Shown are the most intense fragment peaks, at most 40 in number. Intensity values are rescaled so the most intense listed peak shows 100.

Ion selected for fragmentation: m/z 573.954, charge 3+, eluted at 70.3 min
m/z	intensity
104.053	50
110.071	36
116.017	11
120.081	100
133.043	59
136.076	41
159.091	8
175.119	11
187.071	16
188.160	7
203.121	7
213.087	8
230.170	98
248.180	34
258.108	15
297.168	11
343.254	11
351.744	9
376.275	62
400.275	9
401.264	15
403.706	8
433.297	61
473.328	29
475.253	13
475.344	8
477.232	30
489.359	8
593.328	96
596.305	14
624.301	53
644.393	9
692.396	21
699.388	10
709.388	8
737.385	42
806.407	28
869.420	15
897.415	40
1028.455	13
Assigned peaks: 376.275 is y1, 433.297 is y2, 593.328 is y3, 297.168 is y3^2+, 692.396 is y4, 477.232 is b2, 624.301 is b3, 737.385 is b4, 897.415 is b5, 1028.455 is b6, 806.407 is y5-17, 403.706 is y5-17^2+, 596.305 is a3, 709.388 is a4, 869.420 is a5, 104.053 is imm(M), 120.081 is imm(F), 133.043 is imm(C(cam)), 230.170 is whole tag
Best match: [TMT6plex]-SC[Carbamidomethyl]FLC[Carbamidomethyl]MVC[Carbamidomethyl]GK[TMT6plex] [99%]
Molecular formula: C67[13C]8H124N16[15N]2O19S4; Matched intensity: 72%; Backbone bonds with an ion: 8 of 9; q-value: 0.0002; Residues the ladder does not order: S1-C2

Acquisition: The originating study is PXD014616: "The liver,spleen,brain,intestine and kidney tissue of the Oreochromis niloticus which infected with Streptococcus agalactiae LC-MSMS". Biological source: Oreochromis niloticus niloticus. Nile tilapia were infected with a virulent Streptococcus agalactiae strain (HN016) or its attenuated passage-derived strain (YM001), alongside uninfected controls, to study how the pathogen causes acute meningitis. Host tissues were analysed by TMT-labelled quantitative proteomics with high-pH peptide fractionation. enzyme=trypsin. MS2 spectra: HCD, acquired on Q Exactive.